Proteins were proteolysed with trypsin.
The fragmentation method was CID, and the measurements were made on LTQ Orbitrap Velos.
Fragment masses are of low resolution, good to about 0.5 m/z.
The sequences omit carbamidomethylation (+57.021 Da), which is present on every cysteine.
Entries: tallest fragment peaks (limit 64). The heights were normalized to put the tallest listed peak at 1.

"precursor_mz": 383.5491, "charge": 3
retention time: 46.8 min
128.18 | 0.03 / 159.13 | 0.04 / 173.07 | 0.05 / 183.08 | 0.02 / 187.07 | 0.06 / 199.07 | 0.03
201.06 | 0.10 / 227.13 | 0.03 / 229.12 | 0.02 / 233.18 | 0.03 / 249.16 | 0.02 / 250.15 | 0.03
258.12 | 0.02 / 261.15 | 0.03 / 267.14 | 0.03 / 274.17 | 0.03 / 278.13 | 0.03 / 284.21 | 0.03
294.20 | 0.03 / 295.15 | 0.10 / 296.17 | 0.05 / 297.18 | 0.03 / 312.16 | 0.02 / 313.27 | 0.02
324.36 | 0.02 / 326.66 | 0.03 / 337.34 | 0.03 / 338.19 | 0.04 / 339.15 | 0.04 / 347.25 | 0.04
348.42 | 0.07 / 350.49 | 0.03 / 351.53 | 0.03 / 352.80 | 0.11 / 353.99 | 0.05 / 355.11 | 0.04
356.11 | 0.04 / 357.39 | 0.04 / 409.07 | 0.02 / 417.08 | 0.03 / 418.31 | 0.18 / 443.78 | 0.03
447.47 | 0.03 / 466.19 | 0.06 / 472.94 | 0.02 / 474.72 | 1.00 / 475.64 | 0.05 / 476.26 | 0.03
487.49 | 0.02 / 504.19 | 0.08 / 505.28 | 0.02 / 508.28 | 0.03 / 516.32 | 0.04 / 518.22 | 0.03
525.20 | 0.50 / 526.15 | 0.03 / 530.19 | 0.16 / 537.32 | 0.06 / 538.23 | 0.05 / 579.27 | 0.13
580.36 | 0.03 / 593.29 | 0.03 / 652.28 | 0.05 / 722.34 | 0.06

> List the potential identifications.
VTLLEGDHVR(+10) [0.99]

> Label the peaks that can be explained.
201.06 (b_2) | 284.21 (y_2) | 352.80 (y_6-18^2) | 418.31 (y_7^2) | 474.72 (y_8^2) | 525.20 (y_9^2) | 593.29 (y_5) | 722.34 (y_6)

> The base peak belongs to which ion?
You are looking at y_8^2 at m/z 474.72, which corresponds to the last 8 residues (LLEGDHVR), charge 2+.

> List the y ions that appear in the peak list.
y2, y5, y6, y7, y8 and y9.